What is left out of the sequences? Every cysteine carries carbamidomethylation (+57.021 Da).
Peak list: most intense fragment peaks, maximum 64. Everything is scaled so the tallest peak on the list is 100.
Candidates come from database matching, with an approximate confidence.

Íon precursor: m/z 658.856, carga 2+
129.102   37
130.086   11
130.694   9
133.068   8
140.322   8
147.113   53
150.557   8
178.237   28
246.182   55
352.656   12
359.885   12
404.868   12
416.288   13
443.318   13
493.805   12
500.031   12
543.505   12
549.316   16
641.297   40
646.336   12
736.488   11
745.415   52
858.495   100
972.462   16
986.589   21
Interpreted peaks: 147.11 = y1 +K, 246.18 = y2 +V, 416.29 = y4 +AV, 646.34 = y6 +DD, 745.42 = y7 +V, 858.50 = y8 +L, 986.59 = y9 +K, 493.81 = y9^2+, 972.46 = b9, 129.10 = y1-H2O, 130.09 = y1-NH3, 549.32 = y10-NH3^2+
Shortlist:
1) SDQKLVDDAVVK	99%
Mods: none
Molecular formula: C56H97N15O21
Calculated monoisotopic mass: 1315.6983 Da
Explained intensity: 68%
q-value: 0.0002
Protein match: Large ribosomal subunit protein eL6 (LOC113503104, A0A7E5WJ27)
Residues: 229-240
Organism: Trichoplusia ni
Stretches of unproven order: S1-Q3

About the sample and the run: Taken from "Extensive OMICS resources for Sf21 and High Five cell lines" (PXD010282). Species listed for the study: Spodoptera frugiperda and Trichoplusia ni. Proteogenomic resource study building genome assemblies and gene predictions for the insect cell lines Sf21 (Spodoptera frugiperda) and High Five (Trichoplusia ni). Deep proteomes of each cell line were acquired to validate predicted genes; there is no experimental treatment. Conditions of this sample: strain: High Five; material: cells; extract: tryptic peptides, high pH reversed-phase prefractionated; method: MaxQuant Andromeda peak list, HCD FTMS. The digestion used trypsin. The peak lists were processed by MaxQuant, which moves fragments of known charge to their 1+ m/z.